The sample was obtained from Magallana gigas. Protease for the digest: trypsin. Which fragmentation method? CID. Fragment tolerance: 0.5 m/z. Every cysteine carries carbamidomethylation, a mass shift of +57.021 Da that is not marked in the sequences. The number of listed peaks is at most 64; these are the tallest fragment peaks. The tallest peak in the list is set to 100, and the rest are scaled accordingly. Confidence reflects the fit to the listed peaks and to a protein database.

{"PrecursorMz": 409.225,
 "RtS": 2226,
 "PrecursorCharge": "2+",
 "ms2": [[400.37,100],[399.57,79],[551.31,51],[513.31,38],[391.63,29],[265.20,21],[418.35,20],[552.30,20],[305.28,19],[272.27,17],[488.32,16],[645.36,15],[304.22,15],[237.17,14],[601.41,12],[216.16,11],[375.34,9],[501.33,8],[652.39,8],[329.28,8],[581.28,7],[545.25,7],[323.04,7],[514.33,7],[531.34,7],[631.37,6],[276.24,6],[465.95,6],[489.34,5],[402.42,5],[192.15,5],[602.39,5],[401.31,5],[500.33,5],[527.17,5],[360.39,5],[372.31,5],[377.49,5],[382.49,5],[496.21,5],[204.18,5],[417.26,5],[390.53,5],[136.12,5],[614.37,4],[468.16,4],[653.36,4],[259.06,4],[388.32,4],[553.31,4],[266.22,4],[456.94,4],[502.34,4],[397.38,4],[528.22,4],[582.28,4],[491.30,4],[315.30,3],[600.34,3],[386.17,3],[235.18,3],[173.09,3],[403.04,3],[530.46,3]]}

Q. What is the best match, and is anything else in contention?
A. GDNLLTGK
Conf.: confident

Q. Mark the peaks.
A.
b2	173.09
y2	204.18
a3	259.06
y3	305.28
prec-18^2	400.37
y4	418.35
b5	513.31
y5	531.34
b6	614.37
y6	645.36